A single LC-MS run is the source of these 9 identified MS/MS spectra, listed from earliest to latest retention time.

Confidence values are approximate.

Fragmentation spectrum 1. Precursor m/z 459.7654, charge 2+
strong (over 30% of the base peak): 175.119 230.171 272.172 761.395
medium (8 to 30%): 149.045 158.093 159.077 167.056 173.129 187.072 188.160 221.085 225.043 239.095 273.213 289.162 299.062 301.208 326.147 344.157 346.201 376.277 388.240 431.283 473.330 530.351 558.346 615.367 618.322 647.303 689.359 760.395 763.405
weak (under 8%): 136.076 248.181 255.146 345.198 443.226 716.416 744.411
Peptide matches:
  [+229.1629]-ASAVGER 95%
Mods: a TMT 6/10/11-plex tag on the N-terminus
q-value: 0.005
Annotation: {"y1-NH3": 158.093, "y1": 175.119, "cleaved tag": 230.171, "a1": 273.213, "b1": 301.208, "y3-NH3": 344.157, "b2": 388.240, "a3": 431.283, "y4-NH3": 443.226, "a4": 530.351, "b4": 558.346, "b5": 615.367, "y6": 618.322, "a6": 716.416, "b6": 744.411}

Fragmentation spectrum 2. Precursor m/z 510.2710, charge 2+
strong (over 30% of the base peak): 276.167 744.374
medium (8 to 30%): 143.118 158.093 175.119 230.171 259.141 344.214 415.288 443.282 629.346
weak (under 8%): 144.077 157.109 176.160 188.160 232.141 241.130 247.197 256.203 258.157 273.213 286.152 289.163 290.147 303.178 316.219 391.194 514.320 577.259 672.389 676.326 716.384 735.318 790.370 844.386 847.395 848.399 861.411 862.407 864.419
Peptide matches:
  [+229.1629]-NVADDTR 99%
Mods: a TMT 6/10/11-plex tag on the N-terminus
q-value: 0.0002
Annotation: {"y1-H2O": 157.109, "y1-NH3": 158.093, "y1": 175.119, "cleaved tag": 230.171, "y2-H2O": 258.157, "y2-NH3": 259.141, "y2": 276.167, "a1": 316.219, "b1": 344.214, "y3": 391.194, "a2": 415.288, "b2": 443.282, "b3": 514.320, "y5": 577.259, "b4": 629.346, "y6": 676.326, "a5": 716.384, "b5": 744.374}

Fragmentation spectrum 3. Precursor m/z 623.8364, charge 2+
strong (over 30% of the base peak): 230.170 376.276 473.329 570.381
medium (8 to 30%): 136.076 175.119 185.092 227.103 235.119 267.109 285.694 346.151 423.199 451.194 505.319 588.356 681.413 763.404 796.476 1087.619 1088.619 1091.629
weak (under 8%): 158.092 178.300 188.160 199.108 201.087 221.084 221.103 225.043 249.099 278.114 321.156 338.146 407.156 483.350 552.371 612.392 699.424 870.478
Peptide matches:
  [+42.0106]-AAEHPEPPK[+229.1629] 99%
Mods: acetylation on the N-terminus and a TMT 6/10/11-plex tag on K9
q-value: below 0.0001
Annotation: {"b2": 185.092, "int(PE-CO)": 199.108, "int(AE)": 201.087, "int(PE)": 227.103, "cleaved tag": 230.170, "int(HP)": 235.119, "int(EH-H2O)": 249.099, "int(EH)": 267.109, "int(AEH)": 338.146, "y1": 376.276, "a4": 423.199, "b4": 451.194, "y2": 473.329, "y3-H2O": 552.371, "y3": 570.381, "y4-H2O": 681.413, "y4": 699.424, "y5": 796.476}

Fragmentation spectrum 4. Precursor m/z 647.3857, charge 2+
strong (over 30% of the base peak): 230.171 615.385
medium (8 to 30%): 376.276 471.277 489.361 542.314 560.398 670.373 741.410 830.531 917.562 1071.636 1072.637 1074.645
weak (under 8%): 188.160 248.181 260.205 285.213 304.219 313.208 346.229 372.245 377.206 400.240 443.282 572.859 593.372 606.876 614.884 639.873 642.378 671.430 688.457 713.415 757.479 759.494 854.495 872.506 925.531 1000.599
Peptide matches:
  [+229.1629]-M[+15.9949]SAAQALK[+229.1629] 99%
Mods: a TMT 6/10/11-plex tag on the N-terminus, oxidation on M1 and a TMT 6/10/11-plex tag on K8
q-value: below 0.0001
Annotation: {"cleaved tag": 230.171, "y1": 376.276, "b1": 377.206, "b2-CH4SO": 400.240, "b3-CH4SO": 471.277, "y2": 489.361, "b4-CH4SO": 542.314, "y3": 560.398, "precursor-CH4SO 2+": 615.385, "b5-CH4SO": 670.373, "y4-NH3": 671.430, "y4": 688.457, "b6-CH4SO": 741.410, "y5": 759.494, "y6": 830.531, "b7-CH4SO": 854.495, "y7": 917.562}

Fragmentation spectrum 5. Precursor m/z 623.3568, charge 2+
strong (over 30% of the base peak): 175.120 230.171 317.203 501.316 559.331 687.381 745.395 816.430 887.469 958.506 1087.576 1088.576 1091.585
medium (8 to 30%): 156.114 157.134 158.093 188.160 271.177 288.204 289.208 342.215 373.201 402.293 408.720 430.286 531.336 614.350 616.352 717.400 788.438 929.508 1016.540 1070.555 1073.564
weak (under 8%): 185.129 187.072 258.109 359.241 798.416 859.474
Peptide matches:
  [+229.1629]-SLEGEAAALR 99%
Mods: a TMT 6/10/11-plex tag on the N-terminus
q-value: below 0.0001
Annotation: {"int(AL-CO)": 157.134, "y1-NH3": 158.093, "y1": 175.120, "int(AL)": 185.129, "int(EG)": 187.072, "cleaved tag": 230.171, "int(GEA)": 258.109, "y2-NH3": 271.177, "y2": 288.204, "a1": 289.208, "b1": 317.203, "y3-NH3": 342.215, "y3": 359.241, "a2": 402.293, "y8 2+": 408.720, "b2": 430.286, "y5": 501.316, "a3": 531.336, "b3": 559.331, "precursor-H2O 2+": 614.350, "b4": 616.352, "y7": 687.381, "a5": 717.400, "b5": 745.395, "a6": 788.438, "b6-H2O": 798.416, "b6": 816.430, "a7": 859.474, "b7": 887.469, "y9": 929.508, "b8": 958.506}

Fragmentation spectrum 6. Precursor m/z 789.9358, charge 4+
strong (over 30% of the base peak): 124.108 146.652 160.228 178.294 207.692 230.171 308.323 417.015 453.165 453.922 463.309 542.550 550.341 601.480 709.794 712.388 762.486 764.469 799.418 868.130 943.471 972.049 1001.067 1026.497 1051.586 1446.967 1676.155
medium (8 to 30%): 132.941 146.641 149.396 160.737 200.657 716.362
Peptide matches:
  [+229.1629]-FSTFSGSITGPLYTHRQPSVTISSK[+229.1629] 90%
Mods: a TMT 6/10/11-plex tag on the N-terminus and a TMT 6/10/11-plex tag on K25
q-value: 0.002
Annotation: {"cleaved tag": 230.171, "y2": 463.309, "y3": 550.341, "b4": 712.388, "y5": 764.469, "b5": 799.418, "b7": 943.471, "y15 2+": 972.049}

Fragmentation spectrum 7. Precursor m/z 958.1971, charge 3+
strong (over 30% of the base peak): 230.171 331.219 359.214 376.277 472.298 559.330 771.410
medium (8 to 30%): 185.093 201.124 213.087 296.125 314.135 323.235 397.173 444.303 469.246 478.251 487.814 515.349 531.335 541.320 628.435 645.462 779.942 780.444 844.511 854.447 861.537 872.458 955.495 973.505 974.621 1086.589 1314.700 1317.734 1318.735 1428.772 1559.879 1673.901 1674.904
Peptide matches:
  [+229.1629]-EISPDTTLLDLQNNDISELRK[+229.1629] 99%
Mods: a TMT 6/10/11-plex tag on the N-terminus and a TMT 6/10/11-plex tag on K21
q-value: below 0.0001
Annotation: {"int(SP)": 185.093, "int(IS)": 201.124, "int(PD)": 213.087, "cleaved tag": 230.171, "int(PDT-H2O)": 296.125, "int(PDT)": 314.135, "y3 2+": 323.235, "a1": 331.219, "b1": 359.214, "y1": 376.277, "a2": 444.303, "b2": 472.298, "y6 2+": 487.814, "y2-NH3": 515.349, "a3": 531.335, "b3-H2O": 541.320, "b3": 559.330, "y3-NH3": 628.435, "y3": 645.462, "b5": 771.410, "y11 2+": 779.942, "y11 2+ M+1": 780.444, "y5-NH3": 844.511, "b6-H2O": 854.447, "y5": 861.537, "b6": 872.458, "b7-H2O": 955.495, "b7": 973.505, "y6": 974.621, "b8": 1086.589, "b10": 1314.700, "y9": 1317.734, "y9 M+1": 1318.735, "y10-NH3": 1428.772, "y12": 1673.901, "y12 M+1": 1674.904}

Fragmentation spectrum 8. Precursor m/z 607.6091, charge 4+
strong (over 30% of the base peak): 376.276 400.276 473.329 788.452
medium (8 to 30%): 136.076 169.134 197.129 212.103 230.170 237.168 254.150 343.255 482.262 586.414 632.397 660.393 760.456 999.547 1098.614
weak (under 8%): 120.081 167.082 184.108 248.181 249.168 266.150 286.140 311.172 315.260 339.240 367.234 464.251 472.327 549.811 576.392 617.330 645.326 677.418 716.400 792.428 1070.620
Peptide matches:
  [+229.1629]-IGPYQPNVPVGIDYVIPK[+229.1629] 99%
Mods: a TMT 6/10/11-plex tag on the N-terminus and a TMT 6/10/11-plex tag on K18
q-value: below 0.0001
Annotation: {"Y immonium": 136.076, "int(VP-CO)": 169.134, "int(PN-CO)": 184.108, "int(VP)": 197.129, "int(PN)": 212.103, "cleaved tag": 230.170, "y2 2+": 237.168, "int(PVG)": 254.150, "int(GID)": 286.140, "int(PNV)": 311.172, "a1": 315.260, "b1": 343.255, "int(PVGI)": 367.234, "y1": 376.276, "b2": 400.276, "y2": 473.329, "int(PVGID)": 482.262, "y3": 586.414, "a4": 632.397, "int(PVGIDY)": 645.326, "b4": 660.393, "a5": 760.456, "b5": 788.452, "b7": 999.547, "a8": 1070.620, "b8": 1098.614}

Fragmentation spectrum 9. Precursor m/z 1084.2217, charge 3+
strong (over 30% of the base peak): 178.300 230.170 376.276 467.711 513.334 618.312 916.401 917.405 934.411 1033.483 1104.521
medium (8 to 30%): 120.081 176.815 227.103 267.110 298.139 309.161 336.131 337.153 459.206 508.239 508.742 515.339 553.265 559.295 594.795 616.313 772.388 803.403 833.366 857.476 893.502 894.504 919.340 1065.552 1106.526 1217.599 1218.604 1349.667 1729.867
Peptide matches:
  [+229.1629]-EAEGC[+57.0215]GTVALLLEHSFELGDGANFQK[+229.1629] 90%
Mods: a TMT 6/10/11-plex tag on the N-terminus, carbamidomethylation on C5 and a TMT 6/10/11-plex tag on K26
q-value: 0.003
Annotation: {"F immonium": 120.081, "cleaved tag": 230.170, "y1": 376.276, "b3": 559.295, "b4": 616.313, "b6": 833.366, "y6": 893.502, "y6 M+1": 894.504, "b7-H2O": 916.401, "b7-H2O M+1": 917.405, "b7": 934.411, "b8": 1033.483, "y8": 1065.552, "b9": 1104.521, "b10": 1217.599, "b10 M+1": 1218.604}

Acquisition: The biological material was derived from Mus musculus. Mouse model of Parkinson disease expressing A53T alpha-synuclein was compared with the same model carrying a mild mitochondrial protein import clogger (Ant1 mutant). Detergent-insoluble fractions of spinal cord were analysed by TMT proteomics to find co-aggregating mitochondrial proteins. Sample details: material: spinal cord, Triton X-100 insoluble fraction; extract: 0.5% Triton X-100 insoluble fraction. Digestion of the proteins employed trypsin. The mass spectrometer was Orbitrap Fusion Lumos.